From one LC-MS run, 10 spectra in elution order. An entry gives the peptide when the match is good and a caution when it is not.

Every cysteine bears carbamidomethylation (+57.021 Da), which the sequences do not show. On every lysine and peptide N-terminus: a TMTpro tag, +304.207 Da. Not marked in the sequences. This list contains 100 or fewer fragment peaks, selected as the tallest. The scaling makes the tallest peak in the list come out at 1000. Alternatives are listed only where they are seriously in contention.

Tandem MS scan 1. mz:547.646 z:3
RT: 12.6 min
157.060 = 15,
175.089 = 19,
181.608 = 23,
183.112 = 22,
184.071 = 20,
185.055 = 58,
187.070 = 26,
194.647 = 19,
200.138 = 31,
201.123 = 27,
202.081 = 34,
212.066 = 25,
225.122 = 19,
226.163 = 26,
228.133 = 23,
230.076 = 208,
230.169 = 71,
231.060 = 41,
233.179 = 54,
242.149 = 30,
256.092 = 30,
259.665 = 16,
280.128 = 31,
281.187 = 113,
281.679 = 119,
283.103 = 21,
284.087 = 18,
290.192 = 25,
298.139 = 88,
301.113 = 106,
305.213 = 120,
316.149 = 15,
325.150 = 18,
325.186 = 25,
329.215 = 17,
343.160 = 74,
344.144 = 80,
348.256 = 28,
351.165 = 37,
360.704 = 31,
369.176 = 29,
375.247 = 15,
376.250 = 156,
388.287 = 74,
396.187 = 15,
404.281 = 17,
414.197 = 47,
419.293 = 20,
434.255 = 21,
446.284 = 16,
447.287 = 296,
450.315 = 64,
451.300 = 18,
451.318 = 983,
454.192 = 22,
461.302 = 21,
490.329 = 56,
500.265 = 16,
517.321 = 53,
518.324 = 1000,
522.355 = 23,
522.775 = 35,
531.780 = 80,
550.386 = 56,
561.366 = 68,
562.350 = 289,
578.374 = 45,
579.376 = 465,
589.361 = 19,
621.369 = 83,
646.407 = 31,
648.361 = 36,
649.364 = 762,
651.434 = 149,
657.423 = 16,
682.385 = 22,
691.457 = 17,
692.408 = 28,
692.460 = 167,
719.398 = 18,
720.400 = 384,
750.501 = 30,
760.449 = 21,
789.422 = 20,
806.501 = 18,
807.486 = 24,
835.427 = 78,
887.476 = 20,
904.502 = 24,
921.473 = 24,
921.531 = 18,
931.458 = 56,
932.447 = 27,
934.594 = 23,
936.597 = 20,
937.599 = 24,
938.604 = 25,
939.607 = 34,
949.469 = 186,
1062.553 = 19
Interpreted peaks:
- 451.318: y_1
- 226.163: y_1 2+
- 579.376: y_2
- 290.192: y_2 2+
- 692.460: y_3
- 806.501: y_4
- 921.531: y_5
- 376.250: b_1
- 447.287: b_2
- 518.324: b_3
- 649.364: b_4
- 720.400: b_5
- 835.427: b_6
- 949.469: b_7
- 1062.553: b_8
- 561.366: y_2-H2O
- 562.350: y_2-NH3
- 281.679: y_2-NH3 2+
- 904.502: y_5-NH3
- 931.458: b_7-H2O
- 932.447: b_7-NH3
- 348.256: a_1
- 419.293: a_2
- 490.329: a_3
- 621.369: a_4
- 692.408: a_5
- 921.473: a_7
- 187.070: int. AN[+0.9840]
- 200.138: int. NL-CO
- 202.081: int. N[+0.9840]N-CO
- 228.133: int. NL
- 230.076: int. N[+0.9840]N
- 242.149: int. LQ
- 301.113: int. AN[+0.9840]N
- 343.160: int. N[+0.9840]NL
- 414.197: int. AN[+0.9840]NL
- 305.213: cleaved tag
Match: AAAMAN[+0.9840]NLQK
Confidence: 0.90
Runners-up: AAAMANN[+0.9840]LQK (0.05)
The peaks do not settle the modification site.
Source protein: RNA-binding protein 39 (RBM39, Q14498)

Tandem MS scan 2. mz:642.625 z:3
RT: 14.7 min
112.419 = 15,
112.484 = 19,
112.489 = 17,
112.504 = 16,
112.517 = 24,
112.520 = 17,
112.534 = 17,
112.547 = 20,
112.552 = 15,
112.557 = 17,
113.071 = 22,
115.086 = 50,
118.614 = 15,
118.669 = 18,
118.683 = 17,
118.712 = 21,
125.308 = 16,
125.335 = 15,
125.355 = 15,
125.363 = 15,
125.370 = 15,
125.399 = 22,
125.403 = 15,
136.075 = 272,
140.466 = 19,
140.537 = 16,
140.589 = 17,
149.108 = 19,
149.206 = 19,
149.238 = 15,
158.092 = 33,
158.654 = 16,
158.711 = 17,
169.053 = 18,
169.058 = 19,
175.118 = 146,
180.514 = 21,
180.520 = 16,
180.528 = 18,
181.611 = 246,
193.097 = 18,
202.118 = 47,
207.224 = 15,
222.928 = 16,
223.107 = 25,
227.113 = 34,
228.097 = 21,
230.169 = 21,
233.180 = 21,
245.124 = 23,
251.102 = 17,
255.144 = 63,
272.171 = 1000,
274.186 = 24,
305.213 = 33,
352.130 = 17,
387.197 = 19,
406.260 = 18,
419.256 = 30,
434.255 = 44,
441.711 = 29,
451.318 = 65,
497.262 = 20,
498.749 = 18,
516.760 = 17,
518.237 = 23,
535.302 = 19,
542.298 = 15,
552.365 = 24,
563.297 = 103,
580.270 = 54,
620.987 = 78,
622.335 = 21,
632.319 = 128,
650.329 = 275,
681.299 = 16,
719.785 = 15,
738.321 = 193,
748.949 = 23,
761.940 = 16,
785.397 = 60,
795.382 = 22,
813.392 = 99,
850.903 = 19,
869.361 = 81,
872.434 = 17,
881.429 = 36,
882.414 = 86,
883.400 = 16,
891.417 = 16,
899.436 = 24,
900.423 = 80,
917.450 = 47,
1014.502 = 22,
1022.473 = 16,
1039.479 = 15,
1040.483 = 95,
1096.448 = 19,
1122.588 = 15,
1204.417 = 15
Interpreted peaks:
- 175.118: y_1
- 272.171: y_2
- 387.197: y_3
- 518.237: y_4
- 681.299: y_5
- 738.321: y_6
- 869.361: y_7
- 434.255: b_1
- 563.297: b_2
- 650.329: b_3
- 813.392: b_4
- 900.423: b_5
- 158.092: y_1-NH3
- 255.144: y_2-NH3
- 632.319: b_3-H2O
- 795.382: b_4-H2O
- 882.414: b_5-H2O
- 406.260: a_1
- 535.302: a_2
- 622.335: a_3
- 785.397: a_4
- 872.434: a_5
- 223.107: int. SY-CO
- 251.102: int. SY
- 352.130: int. MGY
- 136.075: immonium Y
- 305.213: cleaved tag
Match: EESYSRMGYMDPR selected as M+1
Confidence: 0.90
Runners-up: none
Source protein: Splicing factor, proline- and glutamine-rich (SFPQ, P23246)

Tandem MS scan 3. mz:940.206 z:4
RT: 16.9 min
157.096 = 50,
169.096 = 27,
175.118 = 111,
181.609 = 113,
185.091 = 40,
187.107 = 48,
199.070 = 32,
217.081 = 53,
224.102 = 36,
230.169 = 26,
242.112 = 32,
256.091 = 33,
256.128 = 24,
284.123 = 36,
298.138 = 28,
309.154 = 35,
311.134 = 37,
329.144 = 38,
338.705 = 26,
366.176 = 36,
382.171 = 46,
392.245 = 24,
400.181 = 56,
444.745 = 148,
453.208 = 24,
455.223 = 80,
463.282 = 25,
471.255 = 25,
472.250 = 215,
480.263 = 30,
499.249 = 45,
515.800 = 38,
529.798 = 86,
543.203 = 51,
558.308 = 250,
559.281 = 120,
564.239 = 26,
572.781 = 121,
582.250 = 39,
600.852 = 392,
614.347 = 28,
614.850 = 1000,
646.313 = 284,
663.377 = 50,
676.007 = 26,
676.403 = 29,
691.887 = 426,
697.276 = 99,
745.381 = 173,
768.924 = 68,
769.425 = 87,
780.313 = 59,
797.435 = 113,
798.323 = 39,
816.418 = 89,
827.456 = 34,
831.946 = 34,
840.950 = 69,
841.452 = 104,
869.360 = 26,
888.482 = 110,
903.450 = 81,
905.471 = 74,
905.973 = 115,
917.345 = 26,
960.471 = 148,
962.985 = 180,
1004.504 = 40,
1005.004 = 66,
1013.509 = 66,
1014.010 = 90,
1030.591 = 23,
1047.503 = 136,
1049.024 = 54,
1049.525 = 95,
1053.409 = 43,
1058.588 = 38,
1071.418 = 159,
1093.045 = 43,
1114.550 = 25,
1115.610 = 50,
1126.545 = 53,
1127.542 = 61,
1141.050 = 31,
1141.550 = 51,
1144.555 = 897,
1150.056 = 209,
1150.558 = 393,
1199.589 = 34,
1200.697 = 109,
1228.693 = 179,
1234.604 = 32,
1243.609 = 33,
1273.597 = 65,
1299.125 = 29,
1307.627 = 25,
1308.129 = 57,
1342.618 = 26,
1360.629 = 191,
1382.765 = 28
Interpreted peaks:
- 175.118: y_1
- 472.250: y_4
- 559.281: y_5
- 646.313: y_6
- 745.381: y_7
- 816.418: y_8
- 903.450: y_9
- 960.471: y_10
- 1047.503: y_11
- 1144.555: y_12
- 572.781: y_12 2+
- 1273.597: y_13
- 1360.629: y_14
- 392.245: b_1
- 463.282: b_2
- 676.403: b_4
- 338.705: b_4 2+
- 888.482: b_6
- 444.745: b_6 2+
- 480.263: b_7 2+
- 1058.588: b_8
- 529.798: b_8 2+
- 1115.610: b_9
- 558.308: b_9 2+
- 1228.693: b_10
- 614.850: b_10 2+
- 663.377: b_11 2+
- 1382.765: b_12
- 691.887: b_12 2+
- 768.924: b_14 2+
- 797.435: b_15 2+
- 840.950: b_16 2+
- 905.471: b_17 2+
- 962.985: b_18 2+
- 1013.509: b_19 2+
- 1049.024: b_20 2+
- 1150.056: b_22 2+
- 1199.589: b_23 2+
- 1307.627: b_25 2+
- 455.223: y_4-NH3
- 1126.545: y_12-H2O
- 1342.618: y_14-H2O
- 471.255: b_7-H2O 2+
- 831.946: b_16-H2O 2+
- 1004.504: b_19-H2O 2+
- 1141.050: b_22-H2O 2+
- 1141.550: b_22-NH3 2+
- 1299.125: b_25-NH3 2+
- 1030.591: a_8
- 1200.697: a_10
- 157.096: int. VG
- 169.096: int. VS-H2O
- 185.091: int. PS
- 187.107: int. VS
- 199.070: int. SE-H2O
- 217.081: int. SE
- 224.102: int. PSG-H2O
- 242.112: int. PSG
- 284.123: int. PDA
- 298.138: int. PGE[+14.0157]
- 309.154: int. PGPG
- 329.144: int. PSGS
- 366.176: int. PGPGG
- 400.181: int. PSGSA
- 453.208: int. PGPGGS
- 499.249: int. PSGSAV
- 543.203: int. PGGSED
- 769.425: b_14 2+ isotope
- 841.452: b_16 2+ isotope
- 905.973: b_17 2+ isotope
- 1005.004: b_19-H2O 2+ isotope
- 1014.010: b_19 2+ isotope
- 1049.525: b_20 2+ isotope
- 1127.542: y_12-H2O isotope
- 1150.558: b_22 2+ isotope
- 1308.129: b_25 2+ isotope
Match: SAGRPDAVGLPGPGGSEDTASDVSEPSGSAVSSPGE[+14.0157]R
Confidence: 0.85
Runners-up: something else (0.15)
Source protein: Isoform LCRMP-1 of Dihydropyrimidinase-related protein 1 (CRMP1, Q14194-2)

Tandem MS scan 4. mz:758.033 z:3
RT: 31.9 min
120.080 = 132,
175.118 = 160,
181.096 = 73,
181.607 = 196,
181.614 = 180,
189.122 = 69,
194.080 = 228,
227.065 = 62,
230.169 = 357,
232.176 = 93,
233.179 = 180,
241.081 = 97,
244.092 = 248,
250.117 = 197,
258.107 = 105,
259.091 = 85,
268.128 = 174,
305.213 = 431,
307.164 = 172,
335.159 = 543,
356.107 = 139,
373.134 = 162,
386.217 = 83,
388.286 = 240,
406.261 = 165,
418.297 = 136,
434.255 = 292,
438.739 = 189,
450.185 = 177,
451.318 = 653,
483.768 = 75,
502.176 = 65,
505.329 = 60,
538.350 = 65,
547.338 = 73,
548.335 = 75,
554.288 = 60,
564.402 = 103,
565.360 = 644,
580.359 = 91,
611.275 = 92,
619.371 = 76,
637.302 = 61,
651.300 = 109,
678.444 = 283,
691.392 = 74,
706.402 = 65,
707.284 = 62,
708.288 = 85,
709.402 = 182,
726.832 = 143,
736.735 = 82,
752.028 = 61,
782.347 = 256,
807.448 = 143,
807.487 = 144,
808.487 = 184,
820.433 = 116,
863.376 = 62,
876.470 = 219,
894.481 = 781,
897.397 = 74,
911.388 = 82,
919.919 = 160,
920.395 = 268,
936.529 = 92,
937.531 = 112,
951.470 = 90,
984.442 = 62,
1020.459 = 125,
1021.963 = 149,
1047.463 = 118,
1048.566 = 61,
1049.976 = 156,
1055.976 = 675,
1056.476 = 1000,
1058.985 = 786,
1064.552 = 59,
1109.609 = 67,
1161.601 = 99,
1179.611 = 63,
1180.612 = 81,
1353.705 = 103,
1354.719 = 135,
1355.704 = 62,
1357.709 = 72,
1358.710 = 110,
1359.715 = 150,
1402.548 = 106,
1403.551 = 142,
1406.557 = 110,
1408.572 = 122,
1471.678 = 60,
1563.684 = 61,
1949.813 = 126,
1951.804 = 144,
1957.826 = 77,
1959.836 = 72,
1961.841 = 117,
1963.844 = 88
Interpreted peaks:
- 451.318: y_1
- 580.359: y_2
- 709.402: y_3
- 726.832: y_9 2+
- 863.376: y_12 2+
- 919.919: y_13 2+
- 434.255: b_1
- 547.338: b_2
- 691.392: b_4
- 820.433: b_5
- 1563.684: b_11
- 782.347: y_10-H2O 2+
- 406.261: a_1
- 752.028: parent-H2O 3+
- 120.080: immonium F
- 305.213: cleaved tag
Match: ELGSECGIEFDEEK, carrying a sodium ion in place of a proton (+21.982 Da) at an undetermined site
Confidence: 0.40
Runners-up: something else (0.60)

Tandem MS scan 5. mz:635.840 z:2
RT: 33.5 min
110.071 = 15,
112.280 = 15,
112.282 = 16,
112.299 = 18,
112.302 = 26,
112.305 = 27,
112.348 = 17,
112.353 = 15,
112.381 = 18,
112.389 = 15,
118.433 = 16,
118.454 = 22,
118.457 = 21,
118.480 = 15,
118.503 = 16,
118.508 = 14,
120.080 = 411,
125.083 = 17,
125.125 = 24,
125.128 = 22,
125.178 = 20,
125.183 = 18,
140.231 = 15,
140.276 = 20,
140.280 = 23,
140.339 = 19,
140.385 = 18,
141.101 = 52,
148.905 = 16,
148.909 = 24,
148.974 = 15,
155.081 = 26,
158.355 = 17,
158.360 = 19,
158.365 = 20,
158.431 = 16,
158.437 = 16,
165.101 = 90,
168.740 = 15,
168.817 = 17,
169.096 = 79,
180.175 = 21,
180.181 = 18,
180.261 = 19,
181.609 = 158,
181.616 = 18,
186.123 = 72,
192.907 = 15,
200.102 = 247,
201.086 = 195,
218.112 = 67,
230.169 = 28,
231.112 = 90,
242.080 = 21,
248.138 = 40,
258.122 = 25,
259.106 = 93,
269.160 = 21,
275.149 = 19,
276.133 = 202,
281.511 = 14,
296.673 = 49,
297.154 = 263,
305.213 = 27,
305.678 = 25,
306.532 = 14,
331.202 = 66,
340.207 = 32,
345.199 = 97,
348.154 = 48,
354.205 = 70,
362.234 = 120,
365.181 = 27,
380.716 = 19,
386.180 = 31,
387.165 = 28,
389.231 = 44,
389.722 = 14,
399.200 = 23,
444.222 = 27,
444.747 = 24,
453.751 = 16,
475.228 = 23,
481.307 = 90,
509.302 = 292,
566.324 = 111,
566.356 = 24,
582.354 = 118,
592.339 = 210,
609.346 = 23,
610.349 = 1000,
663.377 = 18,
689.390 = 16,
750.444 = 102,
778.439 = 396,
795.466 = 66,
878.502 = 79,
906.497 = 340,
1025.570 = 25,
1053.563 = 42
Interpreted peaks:
- 218.112: y_2
- 365.181: y_3
- 362.234: b_1
- 509.302: b_2
- 610.349: b_3
- 778.439: b_5
- 906.497: b_6
- 1053.563: b_7
- 200.102: y_2-H2O
- 201.086: y_2-NH3
- 348.154: y_3-NH3
- 475.228: y_4-H2O
- 592.339: b_3-H2O
- 689.390: b_4-H2O
- 481.307: a_2
- 582.354: a_3
- 750.444: a_5
- 878.502: a_6
- 1025.570: a_7
- 141.101: int. PA-CO
- 169.096: int. PA
- 248.138: int. QF-CO
- 276.133: int. QF
- 297.154: int. PAQ
- 444.222: int. PAQF
- 120.080: immonium F
- 305.213: cleaved tag
Match: GFTPAQFQA
Confidence: 0.99
Runners-up: none
Source protein: DNA replication licensing factor MCM7 (MCM7, P33993)

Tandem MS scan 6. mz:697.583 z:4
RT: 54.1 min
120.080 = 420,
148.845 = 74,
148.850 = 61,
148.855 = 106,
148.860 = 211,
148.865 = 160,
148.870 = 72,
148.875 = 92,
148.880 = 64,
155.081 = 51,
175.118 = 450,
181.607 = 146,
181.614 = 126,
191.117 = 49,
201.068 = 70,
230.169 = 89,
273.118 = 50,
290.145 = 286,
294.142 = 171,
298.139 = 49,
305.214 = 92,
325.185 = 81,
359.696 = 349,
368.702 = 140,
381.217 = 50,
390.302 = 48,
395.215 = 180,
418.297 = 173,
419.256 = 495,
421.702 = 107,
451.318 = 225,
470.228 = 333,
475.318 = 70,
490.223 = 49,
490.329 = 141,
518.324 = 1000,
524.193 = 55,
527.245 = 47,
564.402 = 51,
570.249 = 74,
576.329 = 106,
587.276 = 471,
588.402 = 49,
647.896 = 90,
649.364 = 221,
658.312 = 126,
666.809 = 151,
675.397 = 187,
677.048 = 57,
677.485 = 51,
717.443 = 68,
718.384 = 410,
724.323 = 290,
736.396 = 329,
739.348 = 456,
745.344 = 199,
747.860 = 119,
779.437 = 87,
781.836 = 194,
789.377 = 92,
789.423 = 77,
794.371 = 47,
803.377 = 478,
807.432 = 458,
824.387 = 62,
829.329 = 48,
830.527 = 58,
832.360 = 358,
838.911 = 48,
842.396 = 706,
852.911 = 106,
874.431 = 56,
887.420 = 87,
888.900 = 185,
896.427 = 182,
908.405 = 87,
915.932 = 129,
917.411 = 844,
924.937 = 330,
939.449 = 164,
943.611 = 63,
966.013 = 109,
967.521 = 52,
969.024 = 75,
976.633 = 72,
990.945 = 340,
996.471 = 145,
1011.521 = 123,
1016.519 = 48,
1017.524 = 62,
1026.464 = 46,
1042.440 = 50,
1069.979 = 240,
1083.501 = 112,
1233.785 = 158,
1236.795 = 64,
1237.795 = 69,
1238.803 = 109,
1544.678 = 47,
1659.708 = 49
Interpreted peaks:
- 175.118: y_1
- 290.145: y_2
- 490.223: y_4
- 587.276: y_5
- 294.142: y_5 2+
- 658.312: y_6
- 745.344: y_7
- 842.396: y_8
- 421.702: y_8 2+
- 939.449: y_9
- 470.228: y_9 2+
- 996.471: y_10
- 1083.501: y_11
- 724.323: y_14 2+
- 781.836: y_15 2+
- 832.360: y_16 2+
- 888.900: y_17 2+
- 917.411: y_18 2+
- 990.945: y_19 2+
- 1026.464: y_20 2+
- 1069.979: y_21 2+
- 419.256: b_1
- 518.324: b_2
- 649.364: b_3
- 736.396: b_4
- 807.432: b_5
- 1011.521: b_7
- 273.118: y_2-NH3
- 570.249: y_5-NH3
- 824.387: y_8-H2O
- 908.405: y_18-H2O 2+
- 718.384: b_4-H2O
- 789.423: b_5-H2O
- 490.329: a_2
- 779.437: a_5
- 155.081: int. GP
- 298.139: int. PAE
- 120.080: immonium F
- 305.214: cleaved tag
Match: NVMSAFGLTDDQVSGPPSAPAEDR, carrying a sodium ion in place of a proton (+21.982 Da) at an undetermined site
Confidence: 0.90
Runners-up: none
Source protein: Protein TFG (TFG, Q92734)

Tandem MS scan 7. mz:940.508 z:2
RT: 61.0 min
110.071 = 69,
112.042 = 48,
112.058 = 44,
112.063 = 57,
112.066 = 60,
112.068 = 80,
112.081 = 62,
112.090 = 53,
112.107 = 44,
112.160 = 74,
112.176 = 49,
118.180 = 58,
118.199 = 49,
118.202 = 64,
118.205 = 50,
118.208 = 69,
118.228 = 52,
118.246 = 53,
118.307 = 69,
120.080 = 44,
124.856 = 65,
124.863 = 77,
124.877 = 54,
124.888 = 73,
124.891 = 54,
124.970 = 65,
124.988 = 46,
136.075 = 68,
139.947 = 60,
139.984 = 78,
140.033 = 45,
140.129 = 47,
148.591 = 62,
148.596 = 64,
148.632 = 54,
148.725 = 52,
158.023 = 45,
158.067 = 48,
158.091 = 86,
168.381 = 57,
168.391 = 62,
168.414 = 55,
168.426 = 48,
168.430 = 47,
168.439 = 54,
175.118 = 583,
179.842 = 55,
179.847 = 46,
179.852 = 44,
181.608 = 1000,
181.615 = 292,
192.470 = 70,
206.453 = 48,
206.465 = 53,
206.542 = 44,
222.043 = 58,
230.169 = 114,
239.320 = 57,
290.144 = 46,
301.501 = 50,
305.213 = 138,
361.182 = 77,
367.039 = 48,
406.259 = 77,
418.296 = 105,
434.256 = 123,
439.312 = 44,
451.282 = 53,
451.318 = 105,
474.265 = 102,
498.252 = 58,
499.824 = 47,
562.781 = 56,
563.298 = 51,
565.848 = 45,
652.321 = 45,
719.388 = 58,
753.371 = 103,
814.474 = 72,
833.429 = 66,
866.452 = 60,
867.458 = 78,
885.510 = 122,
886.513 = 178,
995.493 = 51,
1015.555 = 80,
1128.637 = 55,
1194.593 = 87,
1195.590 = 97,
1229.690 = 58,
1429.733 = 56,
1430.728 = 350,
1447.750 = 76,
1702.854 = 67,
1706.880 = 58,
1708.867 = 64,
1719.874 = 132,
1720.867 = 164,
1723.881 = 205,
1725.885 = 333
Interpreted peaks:
- 175.118: y_1
- 290.144: y_2
- 361.182: y_3
- 474.265: y_4
- 814.474: y_8
- 885.510: y_9
- 434.256: b_1
- 652.321: b_2
- 753.371: b_3
- 866.452: b_4
- 995.493: b_5
- 1194.593: b_8
- 158.091: y_1-NH3
- 1429.733: y_13-NH3
- 406.259: a_1
- 305.213: cleaved tag
- 1195.590: b_8 isotope
Match: EW[+31.9898]TLEAGALVLADR
Confidence: 0.90
Runners-up: none
Source protein: DNA replication licensing factor MCM2 (MCM2, P49736)

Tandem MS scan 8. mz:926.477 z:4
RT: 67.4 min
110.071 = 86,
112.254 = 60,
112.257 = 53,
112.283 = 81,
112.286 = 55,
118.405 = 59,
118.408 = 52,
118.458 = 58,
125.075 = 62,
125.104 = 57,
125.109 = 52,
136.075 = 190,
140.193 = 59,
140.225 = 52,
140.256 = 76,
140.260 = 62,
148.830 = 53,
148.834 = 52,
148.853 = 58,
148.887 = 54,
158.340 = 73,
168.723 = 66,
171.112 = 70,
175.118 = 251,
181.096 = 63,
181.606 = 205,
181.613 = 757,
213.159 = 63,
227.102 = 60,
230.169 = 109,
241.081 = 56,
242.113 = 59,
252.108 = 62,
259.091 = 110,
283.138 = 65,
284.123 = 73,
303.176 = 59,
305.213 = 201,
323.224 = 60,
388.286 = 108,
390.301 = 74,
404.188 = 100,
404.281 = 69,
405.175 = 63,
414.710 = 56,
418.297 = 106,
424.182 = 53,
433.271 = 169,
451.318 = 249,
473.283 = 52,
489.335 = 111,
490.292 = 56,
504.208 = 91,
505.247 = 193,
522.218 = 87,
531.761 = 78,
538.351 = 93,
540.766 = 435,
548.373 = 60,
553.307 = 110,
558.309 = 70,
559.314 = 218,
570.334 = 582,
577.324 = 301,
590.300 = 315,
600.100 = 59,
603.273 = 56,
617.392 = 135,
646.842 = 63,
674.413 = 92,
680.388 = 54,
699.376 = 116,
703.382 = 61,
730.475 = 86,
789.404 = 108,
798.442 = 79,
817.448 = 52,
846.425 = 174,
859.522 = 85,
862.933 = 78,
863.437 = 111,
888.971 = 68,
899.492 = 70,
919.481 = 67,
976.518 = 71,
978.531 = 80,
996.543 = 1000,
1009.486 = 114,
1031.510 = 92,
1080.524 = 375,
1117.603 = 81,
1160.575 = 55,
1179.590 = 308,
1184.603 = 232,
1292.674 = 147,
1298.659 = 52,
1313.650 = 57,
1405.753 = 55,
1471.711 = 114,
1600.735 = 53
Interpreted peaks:
- 175.118: y_1
- 303.176: y_2
- 473.283: y_4
- 570.334: y_5
- 699.376: y_6
- 798.442: y_7
- 899.492: y_8
- 996.543: y_9
- 1184.603: y_11
- 1313.650: y_12
- 1471.711: y_14
- 433.271: b_1
- 490.292: b_2
- 577.324: b_3
- 789.404: b_5
- 846.425: b_6
- 1009.486: b_7
- 1080.524: b_8
- 1179.590: b_9
- 1292.674: b_10
- 1405.753: b_11
- 553.307: y_5-NH3
- 978.531: y_9-H2O
- 559.314: b_3-H2O
- 171.112: int. AV
- 213.159: int. VL
- 227.102: int. EP
- 242.113: int. GSP
- 284.123: int. EPG
- 504.208: int. PN[+0.9840]GYA
- 603.273: int. PN[+0.9840]GYAV
- 136.075: immonium Y
- 305.213: cleaved tag
Match: QGSPN[+0.9840]GYAVLLATQATPSGLGTEGMPTVEPGLQR
Confidence: 0.98
Runners-up: none
Source protein: Putative RNA-binding protein 15B (RBM15B, Q8NDT2)

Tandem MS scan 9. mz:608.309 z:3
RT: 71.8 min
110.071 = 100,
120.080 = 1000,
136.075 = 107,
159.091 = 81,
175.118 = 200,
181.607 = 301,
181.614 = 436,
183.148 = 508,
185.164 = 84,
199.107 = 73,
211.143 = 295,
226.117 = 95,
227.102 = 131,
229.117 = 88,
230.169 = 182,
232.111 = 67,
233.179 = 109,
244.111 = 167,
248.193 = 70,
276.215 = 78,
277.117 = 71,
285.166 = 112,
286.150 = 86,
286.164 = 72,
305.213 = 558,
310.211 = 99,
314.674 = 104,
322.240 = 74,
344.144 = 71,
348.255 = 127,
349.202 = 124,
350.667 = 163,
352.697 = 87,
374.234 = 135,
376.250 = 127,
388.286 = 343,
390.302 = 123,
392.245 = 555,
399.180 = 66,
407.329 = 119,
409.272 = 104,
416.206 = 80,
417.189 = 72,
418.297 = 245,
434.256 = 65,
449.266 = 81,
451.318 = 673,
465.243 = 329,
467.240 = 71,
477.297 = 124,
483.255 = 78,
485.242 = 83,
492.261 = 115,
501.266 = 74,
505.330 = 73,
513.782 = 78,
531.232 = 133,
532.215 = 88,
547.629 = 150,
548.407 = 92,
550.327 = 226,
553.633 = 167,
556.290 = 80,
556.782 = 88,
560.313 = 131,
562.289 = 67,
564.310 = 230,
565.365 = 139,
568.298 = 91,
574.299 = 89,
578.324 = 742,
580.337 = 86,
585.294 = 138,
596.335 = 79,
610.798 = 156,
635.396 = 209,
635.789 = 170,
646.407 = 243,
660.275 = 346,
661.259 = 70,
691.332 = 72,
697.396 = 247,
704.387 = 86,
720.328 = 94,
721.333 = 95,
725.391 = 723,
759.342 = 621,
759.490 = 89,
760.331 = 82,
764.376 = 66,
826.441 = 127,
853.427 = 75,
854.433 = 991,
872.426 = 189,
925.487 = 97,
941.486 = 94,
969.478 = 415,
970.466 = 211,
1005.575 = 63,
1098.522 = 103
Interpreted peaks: no assignments
Match: unknown

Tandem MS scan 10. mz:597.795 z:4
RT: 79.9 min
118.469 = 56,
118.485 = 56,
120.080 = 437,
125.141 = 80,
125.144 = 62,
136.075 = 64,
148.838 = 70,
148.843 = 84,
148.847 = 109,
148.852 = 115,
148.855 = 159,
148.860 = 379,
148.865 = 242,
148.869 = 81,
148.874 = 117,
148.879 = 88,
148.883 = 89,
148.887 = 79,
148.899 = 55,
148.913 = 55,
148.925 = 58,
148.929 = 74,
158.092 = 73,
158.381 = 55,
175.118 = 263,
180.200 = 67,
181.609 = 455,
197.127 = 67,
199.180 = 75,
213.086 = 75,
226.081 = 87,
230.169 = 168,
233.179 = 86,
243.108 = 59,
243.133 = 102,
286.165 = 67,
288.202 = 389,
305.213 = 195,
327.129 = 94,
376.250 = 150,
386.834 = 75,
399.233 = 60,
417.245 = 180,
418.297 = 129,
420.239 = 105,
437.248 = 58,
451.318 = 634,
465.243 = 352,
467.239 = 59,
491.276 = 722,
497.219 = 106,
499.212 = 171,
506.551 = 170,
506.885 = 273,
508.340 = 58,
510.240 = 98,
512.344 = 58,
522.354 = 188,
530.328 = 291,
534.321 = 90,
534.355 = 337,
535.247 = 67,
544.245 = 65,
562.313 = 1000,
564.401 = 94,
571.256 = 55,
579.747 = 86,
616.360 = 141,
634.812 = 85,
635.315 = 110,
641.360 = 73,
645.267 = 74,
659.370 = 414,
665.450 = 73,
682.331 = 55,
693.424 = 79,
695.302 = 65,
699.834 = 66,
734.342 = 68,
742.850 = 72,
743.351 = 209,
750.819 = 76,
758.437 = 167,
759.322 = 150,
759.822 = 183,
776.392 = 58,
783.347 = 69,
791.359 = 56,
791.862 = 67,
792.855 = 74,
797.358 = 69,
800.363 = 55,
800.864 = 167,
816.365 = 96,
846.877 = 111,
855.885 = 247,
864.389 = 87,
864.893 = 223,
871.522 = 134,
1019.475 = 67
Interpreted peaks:
- 175.118: y_1
- 288.202: y_2
- 417.245: y_3
- 530.328: y_4
- 659.370: y_5
- 758.437: y_6
- 871.522: y_7
- 742.850: y_12 2+
- 800.363: y_13 2+
- 864.389: y_14 2+
- 376.250: b_1
- 491.276: b_2
- 562.313: b_3
- 158.092: y_1-NH3
- 399.233: y_3-H2O
- 641.360: y_5-H2O
- 734.342: y_12-NH3 2+
- 791.359: y_13-H2O 2+
- 855.885: y_14-NH3 2+
- 534.321: a_3
- 305.213: cleaved tag
- 791.862: y_13-H2O 2+ isotope
Match: ADAVQDSEMVELVELEIR plus a calcium ion in place of two protons (+37.947 Da), site not determined
Confidence: 0.90
Runners-up: none
Source protein: Elongation factor Tu, mitochondrial (TUFM, P49411)

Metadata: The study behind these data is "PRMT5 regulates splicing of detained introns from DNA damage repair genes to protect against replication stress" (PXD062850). Sample from Homo sapiens. Proteins were subjected to digestion with trypsin. Precursors were fragmented using HCD; instrument: Orbitrap Eclipse.